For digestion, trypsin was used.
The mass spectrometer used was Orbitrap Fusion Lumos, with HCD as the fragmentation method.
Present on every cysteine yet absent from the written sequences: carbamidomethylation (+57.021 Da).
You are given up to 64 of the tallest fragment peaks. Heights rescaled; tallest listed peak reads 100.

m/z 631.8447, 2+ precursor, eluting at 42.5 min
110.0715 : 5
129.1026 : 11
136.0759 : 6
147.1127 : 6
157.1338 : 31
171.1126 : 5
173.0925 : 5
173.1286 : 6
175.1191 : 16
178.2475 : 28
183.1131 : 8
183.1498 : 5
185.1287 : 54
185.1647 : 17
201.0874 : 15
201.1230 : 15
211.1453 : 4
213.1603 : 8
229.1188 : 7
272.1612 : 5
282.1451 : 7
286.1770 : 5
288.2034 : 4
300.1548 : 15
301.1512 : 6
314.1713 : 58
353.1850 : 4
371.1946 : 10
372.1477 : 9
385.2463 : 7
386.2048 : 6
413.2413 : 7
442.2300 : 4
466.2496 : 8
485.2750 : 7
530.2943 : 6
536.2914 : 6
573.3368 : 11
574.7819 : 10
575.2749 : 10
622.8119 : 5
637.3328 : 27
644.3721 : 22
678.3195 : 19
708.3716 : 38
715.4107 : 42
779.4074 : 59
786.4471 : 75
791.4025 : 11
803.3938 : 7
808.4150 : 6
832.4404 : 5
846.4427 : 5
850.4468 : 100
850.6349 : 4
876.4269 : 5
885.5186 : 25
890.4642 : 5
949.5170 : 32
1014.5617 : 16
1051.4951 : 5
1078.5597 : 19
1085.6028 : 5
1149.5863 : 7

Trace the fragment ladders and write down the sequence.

Precursor at m/z 631.8447 and 2+, hence neutral mass 1261.675 Da.

y ladder, read from the C-terminal end, beginning with water plus a proton (19.018):
y1 175.1191: +156.1013 = R
y2 288.2034: +113.0843 = L/I
y4 536.2914: +248.0880 = a gap, perhaps M(+15.99) + T
y5 637.3328: +101.0414 = T
y6 708.3716: +71.0388 = A
y7 779.4074: +71.0358 = A
y8 850.4468: +71.0394 = A
y9 949.5170: +99.0702 = V
y10 1078.5597: +129.0427 = E
y11 1149.5863: +71.0266 = A
What remains between the final y ion and the whole peptide (MH+)? 113.10 = L/I

For the b series, read from the N-terminus and start from a proton (1.007):
b2 185.1287: +184.1214 = a gap, perhaps A + L/I
b3 314.1713: +129.0426 = E
b4 413.2413: +99.0700 = V

Combined: LAEVAAAT<248.0880>LR. These steps give only the mass of each gap. Mass does not tell L from I, so L stands for either.

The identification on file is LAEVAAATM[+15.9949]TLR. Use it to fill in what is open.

The gap of 248.0880 is M[+15.9949]T, calculated 248.083.
The whole peptide comes to 1261.670 Da, against 1261.675 measured.

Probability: 99%
Peaks accounted for: a2 at 157.1338; int. VA at 171.1126; int. AT at 173.0925; y1 at 175.1191; b2 at 185.1287; int. AE at 201.0874; int. EV-CO at 201.1230; int. EV at 229.1188; int. AEV-H2O at 282.1451; a3 at 286.1770; y2 at 288.2034; int. AEV at 300.1548; b3 at 314.1713; int. AEVA at 371.1946; a4 at 385.2463; b4 at 413.2413; y9-H2O++ at 466.2496; y4 at 536.2914; y5-CH4SO at 573.3368; y5 at 637.3328; y6-CH4SO at 644.3721; y6 at 708.3716; y7-CH4SO at 715.4107; y7 at 779.4074; y8-CH4SO at 786.4471; y8-H2O at 832.4404; y8 at 850.4468; y9-CH4SO at 885.5186; y9 at 949.5170; y10-CH4SO at 1014.5617; y10 at 1078.5597; y11-CH4SO at 1085.6028; y11 at 1149.5863